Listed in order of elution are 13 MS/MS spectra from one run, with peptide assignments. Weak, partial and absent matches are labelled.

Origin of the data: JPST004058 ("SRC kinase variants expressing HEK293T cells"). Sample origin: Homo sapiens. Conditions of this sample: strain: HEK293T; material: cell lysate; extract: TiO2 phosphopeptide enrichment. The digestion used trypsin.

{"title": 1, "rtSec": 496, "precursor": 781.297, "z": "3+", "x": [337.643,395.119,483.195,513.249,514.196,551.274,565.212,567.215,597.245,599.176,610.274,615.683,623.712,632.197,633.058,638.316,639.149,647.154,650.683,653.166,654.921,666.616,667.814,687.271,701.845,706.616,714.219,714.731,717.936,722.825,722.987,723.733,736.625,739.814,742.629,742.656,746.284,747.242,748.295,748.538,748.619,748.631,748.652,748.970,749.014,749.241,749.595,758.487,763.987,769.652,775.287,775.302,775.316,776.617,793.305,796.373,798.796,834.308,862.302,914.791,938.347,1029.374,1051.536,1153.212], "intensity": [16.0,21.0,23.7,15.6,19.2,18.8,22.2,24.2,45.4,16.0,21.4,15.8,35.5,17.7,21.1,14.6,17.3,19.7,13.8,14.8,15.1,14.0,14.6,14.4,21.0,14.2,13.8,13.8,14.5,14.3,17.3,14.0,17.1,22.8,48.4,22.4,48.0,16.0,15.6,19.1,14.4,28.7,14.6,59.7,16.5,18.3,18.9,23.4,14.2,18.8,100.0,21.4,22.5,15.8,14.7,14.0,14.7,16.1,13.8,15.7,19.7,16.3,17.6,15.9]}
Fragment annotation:
prec-18(3+): 775.287
prec-98(3+) 13C: 748.970
prec-98(3+): 748.631
b8-98(2+): 483.195
y5: 551.274
b9(2+): 615.683
y10(2+): 513.249
y14(2+): 748.295
y6: 638.316
y8: 796.373
b10-17(2+): 650.683
b11-18(2+): 714.219
Potential peptides:
* ERS(ph)RT(ph)GSES(ph)SQTGTSTTSSR (25%)
* ERS(ph)RTGS(ph)ESS(ph)QTGTSTTSSR (10%)
* ERS(ph)RTGSES(ph)S(ph)QTGTSTTSSR (5%)
* ERS(ph)RT(ph)GSESS(ph)QTGTSTTSSR (5%)
* something unlisted (55%)
Localization is not certain.

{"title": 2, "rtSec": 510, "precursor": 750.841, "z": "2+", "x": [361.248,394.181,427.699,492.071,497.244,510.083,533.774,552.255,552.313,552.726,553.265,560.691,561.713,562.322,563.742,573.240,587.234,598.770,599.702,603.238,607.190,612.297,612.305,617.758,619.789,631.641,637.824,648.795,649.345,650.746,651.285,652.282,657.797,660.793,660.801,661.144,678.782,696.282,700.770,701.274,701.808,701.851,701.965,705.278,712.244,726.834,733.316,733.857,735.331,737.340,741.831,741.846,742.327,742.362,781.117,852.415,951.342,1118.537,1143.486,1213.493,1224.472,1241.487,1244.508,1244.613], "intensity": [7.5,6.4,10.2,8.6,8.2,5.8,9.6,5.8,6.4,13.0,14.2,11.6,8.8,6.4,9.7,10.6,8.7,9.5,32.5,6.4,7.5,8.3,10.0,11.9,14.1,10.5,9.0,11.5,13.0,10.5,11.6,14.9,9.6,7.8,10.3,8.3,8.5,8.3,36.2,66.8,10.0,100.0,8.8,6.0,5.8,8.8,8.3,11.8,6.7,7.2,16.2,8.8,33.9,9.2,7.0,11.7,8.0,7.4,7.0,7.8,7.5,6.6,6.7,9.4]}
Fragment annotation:
prec-98(2+): 701.851
prec-17(2+): 742.327
prec-18(2+): 741.831
y6: 649.345
b10-18(2+): 561.713
b5-98: 497.244
a11: 1213.493
y3: 361.248
b11-17: 1224.472
b11-98: 1143.486
y11: 1244.508
b11: 1241.487
y5: 562.322
b6-18: 705.278
Potential peptides:
* KQGNS(ph)QESSNTIK (75%)
* something unlisted (25%)

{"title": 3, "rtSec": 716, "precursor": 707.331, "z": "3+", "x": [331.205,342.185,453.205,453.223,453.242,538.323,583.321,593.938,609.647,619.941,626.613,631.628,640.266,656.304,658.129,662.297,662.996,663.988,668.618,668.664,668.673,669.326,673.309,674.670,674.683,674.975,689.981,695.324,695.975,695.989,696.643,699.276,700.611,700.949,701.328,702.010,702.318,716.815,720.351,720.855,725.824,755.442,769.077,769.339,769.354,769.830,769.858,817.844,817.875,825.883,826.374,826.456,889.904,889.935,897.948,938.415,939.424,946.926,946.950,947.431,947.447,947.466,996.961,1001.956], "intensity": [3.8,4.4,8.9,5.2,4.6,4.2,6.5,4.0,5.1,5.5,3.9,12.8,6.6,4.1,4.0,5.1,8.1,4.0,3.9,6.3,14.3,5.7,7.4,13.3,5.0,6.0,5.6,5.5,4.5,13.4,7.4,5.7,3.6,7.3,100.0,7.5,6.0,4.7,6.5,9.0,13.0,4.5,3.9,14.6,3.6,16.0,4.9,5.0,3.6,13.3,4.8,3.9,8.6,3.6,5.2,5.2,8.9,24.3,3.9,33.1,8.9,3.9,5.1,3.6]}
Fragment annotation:
prec-18(3+): 701.328
y17(2+) 13C: 947.431
y17(2+): 946.926
y14(2+): 769.339
prec-98(3+): 674.670
y15(2+): 825.883
y13(2+): 725.824
y14-98(2+) 13C: 720.855
b4-17: 453.205
y16(2+): 889.904
y5: 640.266
b5: 583.321
y14-98(2+): 720.351
y17-98(2+): 897.948
y17-17(2+): 938.415
y13-18(2+): 716.815
y18-98(2+): 947.466
Potential peptides:
* QVNQISGAHNTSDKQT(ph)PSK (45%)
* QVNQISGAHNTSDKQTPS(ph)K (25%)
* QVNQISGAHNTS(ph)DKQTPSK (15%)
* something unlisted (15%)
Localization is not certain.
Protein: Denticleless protein homolog (DTL, Q9NZJ0)
Residues: 181-199

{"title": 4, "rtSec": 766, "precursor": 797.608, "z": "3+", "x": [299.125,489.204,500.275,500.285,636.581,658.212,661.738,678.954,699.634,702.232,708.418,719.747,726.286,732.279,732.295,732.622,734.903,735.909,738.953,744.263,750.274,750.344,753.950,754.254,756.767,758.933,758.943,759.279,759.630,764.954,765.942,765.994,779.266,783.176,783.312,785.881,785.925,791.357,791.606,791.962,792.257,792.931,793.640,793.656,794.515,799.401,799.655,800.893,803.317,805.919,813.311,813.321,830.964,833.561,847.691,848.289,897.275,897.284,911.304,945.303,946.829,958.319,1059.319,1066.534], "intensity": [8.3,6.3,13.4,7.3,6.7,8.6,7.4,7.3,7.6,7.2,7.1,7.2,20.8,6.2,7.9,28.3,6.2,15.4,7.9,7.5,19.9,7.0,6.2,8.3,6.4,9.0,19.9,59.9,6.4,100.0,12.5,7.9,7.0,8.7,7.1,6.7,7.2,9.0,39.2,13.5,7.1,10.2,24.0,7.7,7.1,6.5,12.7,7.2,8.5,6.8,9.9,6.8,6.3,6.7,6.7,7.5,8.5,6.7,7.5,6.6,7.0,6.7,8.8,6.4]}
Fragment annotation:
prec-98(3+): 764.954
prec-18(3+): 791.606
y17(3+): 735.909
b17(2+): 1059.319
y4: 500.285
b12-18(2+): 719.747
b8-98: 783.312
b13(2+): 779.266
y15-98(2+): 946.829
b15-98(2+): 897.284
y14(2+): 945.303
Potential peptides:
* GQSQTS(ph)PDHRS(ph)DTS(ph)S(ph)PEVR (20%)
* GQSQTS(ph)PDHRSDT(ph)S(ph)S(ph)PEVR (5%)
* something unlisted (75%)
Localization is not certain.

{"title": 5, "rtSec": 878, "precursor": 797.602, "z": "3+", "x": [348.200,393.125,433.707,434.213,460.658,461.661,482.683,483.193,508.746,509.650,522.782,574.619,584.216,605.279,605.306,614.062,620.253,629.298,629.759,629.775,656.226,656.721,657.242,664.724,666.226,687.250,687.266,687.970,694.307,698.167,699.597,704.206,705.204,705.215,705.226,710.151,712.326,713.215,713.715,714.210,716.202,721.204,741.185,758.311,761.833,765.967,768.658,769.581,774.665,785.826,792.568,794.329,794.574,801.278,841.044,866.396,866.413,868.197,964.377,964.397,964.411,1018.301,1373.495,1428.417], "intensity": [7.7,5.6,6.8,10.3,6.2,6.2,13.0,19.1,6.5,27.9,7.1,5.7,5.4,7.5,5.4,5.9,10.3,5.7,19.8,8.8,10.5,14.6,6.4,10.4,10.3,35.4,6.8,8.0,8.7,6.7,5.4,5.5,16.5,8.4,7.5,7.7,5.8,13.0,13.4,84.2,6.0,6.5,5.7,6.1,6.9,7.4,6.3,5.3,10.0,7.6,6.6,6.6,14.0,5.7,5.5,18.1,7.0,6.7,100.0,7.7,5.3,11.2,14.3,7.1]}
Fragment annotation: -
Potential peptides: unknown

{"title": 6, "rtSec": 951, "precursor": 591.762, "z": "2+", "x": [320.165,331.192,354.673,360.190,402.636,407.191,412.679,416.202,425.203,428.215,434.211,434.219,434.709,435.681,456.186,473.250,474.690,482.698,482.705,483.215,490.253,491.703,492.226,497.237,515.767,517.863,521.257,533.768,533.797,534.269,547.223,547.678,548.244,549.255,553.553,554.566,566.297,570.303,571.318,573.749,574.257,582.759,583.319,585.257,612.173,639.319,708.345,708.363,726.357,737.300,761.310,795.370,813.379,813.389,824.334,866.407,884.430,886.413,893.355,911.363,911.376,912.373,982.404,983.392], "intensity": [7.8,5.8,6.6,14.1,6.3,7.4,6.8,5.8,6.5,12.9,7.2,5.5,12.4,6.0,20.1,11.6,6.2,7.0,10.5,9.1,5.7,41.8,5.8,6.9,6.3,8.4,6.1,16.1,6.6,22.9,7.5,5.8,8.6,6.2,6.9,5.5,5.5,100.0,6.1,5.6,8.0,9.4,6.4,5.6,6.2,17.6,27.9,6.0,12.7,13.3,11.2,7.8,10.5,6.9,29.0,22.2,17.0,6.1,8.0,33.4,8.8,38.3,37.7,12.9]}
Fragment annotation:
y6: 570.303
y10(2+): 491.703
y9 13C: 912.373
y10: 982.404
y9: 911.363
y8: 824.334
y9(2+): 456.186
y7-98: 639.319
y10-98: 884.430
y7: 737.300
b5-18: 428.215
y8-98: 726.357
y5: 473.250
prec-18(2+): 582.759
y11(2+): 548.244
y9-18: 893.355
y7-98(2+): 320.165
y9-98(2+): 407.191
y10-18(2+): 482.698
y9-98: 813.389
Potential peptides:
* SLASSS(ph)PPGSGR (99%)
Modified residues: phosphorylation on S6
Protein: Liprin-alpha-1 (PPFIA1, Q13136)
Residues: 688-699
Termini: one end was not made by the enzyme

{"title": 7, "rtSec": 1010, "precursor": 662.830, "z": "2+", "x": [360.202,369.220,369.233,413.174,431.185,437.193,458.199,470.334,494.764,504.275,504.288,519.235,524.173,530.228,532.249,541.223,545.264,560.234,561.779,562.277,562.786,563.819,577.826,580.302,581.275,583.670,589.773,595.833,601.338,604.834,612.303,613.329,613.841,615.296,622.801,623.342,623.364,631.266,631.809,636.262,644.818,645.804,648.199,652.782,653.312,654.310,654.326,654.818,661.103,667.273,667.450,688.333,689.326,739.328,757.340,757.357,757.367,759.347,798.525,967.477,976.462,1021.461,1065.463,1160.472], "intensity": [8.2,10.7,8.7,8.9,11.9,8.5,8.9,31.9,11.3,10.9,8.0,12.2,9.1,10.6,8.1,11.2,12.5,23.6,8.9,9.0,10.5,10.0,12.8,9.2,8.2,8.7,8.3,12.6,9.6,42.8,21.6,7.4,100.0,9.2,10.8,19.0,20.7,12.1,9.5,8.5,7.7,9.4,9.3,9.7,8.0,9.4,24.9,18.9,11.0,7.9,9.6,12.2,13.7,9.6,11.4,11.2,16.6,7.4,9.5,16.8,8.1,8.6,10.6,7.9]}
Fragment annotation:
prec-98(2+): 613.841
y4: 470.334
b5: 560.234
y10(2+): 612.303
b9-98: 967.477
b6: 688.333
b4: 431.185
b7-98: 757.340
b9: 1065.463
y6-98: 667.450
prec-17(2+): 654.310
y9(2+) 13C: 562.277
b4-18: 413.174
y9(2+): 561.779
b10(2+): 589.773
Potential peptides:
* TTNNEKS(ph)PIIK (99%)
Modified residues: phosphorylation on S7
Protein: WD repeat and HMG-box DNA-binding protein 1 (WDHD1, O75717)
Residues: 952-962

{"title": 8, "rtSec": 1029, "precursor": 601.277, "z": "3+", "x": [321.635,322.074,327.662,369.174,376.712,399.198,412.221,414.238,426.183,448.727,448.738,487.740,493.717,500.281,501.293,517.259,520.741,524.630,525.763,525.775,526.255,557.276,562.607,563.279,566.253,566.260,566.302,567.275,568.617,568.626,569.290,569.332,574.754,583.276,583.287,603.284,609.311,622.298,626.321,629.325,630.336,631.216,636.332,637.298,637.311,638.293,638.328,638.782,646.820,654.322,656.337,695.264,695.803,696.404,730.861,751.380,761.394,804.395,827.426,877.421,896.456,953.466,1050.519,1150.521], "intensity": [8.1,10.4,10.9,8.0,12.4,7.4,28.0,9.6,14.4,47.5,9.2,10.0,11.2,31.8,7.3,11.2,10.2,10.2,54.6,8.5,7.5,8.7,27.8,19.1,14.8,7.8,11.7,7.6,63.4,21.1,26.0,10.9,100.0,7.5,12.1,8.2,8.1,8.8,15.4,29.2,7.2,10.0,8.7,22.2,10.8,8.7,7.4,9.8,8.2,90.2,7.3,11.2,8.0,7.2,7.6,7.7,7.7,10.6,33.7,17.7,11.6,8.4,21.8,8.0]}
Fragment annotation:
y11(2+): 574.754
b7: 654.322
prec-98(3+): 568.617
y11-98(2+): 525.763
y9-98(2+): 448.727
y8: 827.426
y5: 500.281
y6: 629.325
b4: 412.221
b7-17: 637.298
y11-98: 1050.519
b10-98: 877.421
b6: 583.287
y9-98: 896.456
y13(2+): 638.782
y10-98: 953.466
y14-98(2+): 646.820
y14(2+): 695.803
b6-17: 566.260
b8: 751.380
b5: 526.255
internal-QVNG: 399.198
Potential peptides:
* PSQVNGAPGS(ph)PTEPAGQK (99%)
Modified residues: phosphorylation on S10
Protein: Myb-binding protein 1A (MYBBP1A, Q9BQG0)
Residues: 1258-1275

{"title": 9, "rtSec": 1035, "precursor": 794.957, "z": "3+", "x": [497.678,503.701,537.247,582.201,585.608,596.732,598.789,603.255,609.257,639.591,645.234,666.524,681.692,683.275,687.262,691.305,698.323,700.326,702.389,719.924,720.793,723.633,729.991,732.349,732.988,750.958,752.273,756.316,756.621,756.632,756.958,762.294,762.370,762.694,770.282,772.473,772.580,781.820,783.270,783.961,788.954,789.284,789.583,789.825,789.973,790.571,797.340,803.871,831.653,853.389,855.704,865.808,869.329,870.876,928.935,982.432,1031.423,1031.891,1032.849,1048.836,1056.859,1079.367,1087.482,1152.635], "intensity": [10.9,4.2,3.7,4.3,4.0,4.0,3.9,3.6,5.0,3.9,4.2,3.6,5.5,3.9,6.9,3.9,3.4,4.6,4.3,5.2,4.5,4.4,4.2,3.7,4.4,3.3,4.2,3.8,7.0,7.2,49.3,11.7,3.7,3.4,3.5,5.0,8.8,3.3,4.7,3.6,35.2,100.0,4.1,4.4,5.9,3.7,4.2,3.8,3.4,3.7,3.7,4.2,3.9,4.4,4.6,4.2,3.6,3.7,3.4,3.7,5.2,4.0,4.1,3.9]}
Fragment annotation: -
Potential peptides: no reliable match

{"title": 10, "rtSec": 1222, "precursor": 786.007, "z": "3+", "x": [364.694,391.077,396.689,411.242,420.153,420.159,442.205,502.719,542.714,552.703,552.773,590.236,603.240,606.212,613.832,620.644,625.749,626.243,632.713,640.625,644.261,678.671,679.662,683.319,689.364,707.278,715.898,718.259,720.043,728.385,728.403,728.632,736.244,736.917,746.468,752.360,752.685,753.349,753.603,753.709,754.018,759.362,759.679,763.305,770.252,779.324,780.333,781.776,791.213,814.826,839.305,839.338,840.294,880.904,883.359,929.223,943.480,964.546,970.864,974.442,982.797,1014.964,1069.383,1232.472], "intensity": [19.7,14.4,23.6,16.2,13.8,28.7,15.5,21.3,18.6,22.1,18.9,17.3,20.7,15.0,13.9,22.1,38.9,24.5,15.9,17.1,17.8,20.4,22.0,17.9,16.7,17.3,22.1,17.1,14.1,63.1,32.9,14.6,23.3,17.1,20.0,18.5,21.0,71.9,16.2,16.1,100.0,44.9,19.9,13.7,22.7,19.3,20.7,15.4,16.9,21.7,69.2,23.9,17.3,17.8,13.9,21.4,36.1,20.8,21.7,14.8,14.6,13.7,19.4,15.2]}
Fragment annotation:
prec-98(3+): 753.349
b9: 839.305
y6: 728.385
y14(2+): 759.362
b14(2+): 625.749
y8: 943.480
b12-18(2+): 552.703
b17(2+): 814.826
prec-17(3+): 780.333
y6(2+): 364.694
y17(2+): 880.904
b13(2+): 590.236
b15(2+): 707.278
y3: 411.242
b14-18: 1232.472
b19-17(2+): 883.359
b9(2+): 420.153
Potential peptides:
* RSS(ph)AGGGGEPGEGAYSQPGYHVR (35%)
* RS(ph)SAGGGGEPGEGAYSQPGYHVR (30%)
* something unlisted (35%)
Localization is not certain.

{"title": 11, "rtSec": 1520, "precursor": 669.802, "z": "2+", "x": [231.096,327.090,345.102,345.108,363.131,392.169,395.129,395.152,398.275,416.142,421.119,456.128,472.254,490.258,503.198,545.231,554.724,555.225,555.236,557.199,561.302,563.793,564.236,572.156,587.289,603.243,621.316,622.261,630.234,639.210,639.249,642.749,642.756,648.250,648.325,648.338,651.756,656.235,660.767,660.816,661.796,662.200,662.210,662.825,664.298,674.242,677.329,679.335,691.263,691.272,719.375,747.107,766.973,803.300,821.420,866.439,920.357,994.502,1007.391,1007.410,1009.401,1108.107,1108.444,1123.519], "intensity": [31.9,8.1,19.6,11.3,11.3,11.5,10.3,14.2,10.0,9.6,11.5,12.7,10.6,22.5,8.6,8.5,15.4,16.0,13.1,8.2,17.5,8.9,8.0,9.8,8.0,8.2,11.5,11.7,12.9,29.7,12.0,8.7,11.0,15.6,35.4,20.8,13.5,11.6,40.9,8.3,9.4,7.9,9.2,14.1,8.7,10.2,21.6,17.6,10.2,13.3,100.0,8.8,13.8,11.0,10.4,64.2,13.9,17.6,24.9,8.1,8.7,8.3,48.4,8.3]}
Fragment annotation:
y7: 719.375
y8: 866.439
y6: 648.325
y4: 490.258
b3: 345.102
y9: 994.502
y5: 561.302
b6: 691.272
b4-17: 456.128
y4-18: 472.254
b6-17: 674.242
b3-18: 327.090
Potential peptides:
* DN(deam)NQFASASLDR (65%)
* DNN(deam)QFASASLDR (35%)
Localization is not certain.
Protein: Coatomer subunit beta' (COPB2, P35606)
Residues: 154-165

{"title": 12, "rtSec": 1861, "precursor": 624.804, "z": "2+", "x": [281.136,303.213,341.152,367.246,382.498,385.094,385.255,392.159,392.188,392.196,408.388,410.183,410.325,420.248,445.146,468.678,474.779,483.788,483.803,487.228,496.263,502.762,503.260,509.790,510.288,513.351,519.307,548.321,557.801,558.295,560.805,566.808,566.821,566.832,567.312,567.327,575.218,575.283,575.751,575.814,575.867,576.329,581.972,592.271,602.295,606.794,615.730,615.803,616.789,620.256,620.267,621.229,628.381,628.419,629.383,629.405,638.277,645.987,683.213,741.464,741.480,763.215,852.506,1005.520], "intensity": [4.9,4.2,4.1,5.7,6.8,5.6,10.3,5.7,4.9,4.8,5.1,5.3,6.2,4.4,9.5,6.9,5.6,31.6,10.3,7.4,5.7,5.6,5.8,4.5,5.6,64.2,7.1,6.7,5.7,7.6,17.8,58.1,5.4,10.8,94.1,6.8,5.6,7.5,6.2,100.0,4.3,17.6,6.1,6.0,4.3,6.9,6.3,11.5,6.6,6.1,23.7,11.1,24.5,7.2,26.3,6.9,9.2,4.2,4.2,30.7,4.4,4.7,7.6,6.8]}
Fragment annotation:
prec-98(2+): 575.814
y4: 513.351
y5: 628.381
prec-18(2+): 615.803
b5: 621.229
b6-98: 638.277
b9-98(2+) 13C: 503.260
internal-PLR: 367.246
b9-98(2+): 502.762
y2: 303.213
Potential peptides:
* QS(ph)PLDDPLRK (60%)
* something unlisted (40%)

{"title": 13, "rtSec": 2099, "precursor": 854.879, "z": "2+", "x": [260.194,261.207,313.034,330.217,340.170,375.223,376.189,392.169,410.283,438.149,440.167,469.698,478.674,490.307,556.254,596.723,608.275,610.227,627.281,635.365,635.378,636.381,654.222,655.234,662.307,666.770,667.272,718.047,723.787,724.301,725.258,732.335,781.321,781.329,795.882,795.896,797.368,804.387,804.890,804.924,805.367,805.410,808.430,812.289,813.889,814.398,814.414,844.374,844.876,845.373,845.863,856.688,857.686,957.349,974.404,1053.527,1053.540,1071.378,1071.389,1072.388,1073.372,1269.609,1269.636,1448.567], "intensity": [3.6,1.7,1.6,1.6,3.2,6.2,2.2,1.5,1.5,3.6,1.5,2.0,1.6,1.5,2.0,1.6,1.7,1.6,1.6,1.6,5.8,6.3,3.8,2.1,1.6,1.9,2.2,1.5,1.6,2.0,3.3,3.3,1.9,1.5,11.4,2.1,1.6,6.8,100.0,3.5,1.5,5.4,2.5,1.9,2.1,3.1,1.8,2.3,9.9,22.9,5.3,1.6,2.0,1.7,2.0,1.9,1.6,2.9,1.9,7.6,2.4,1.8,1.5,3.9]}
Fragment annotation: -
Potential peptides: none found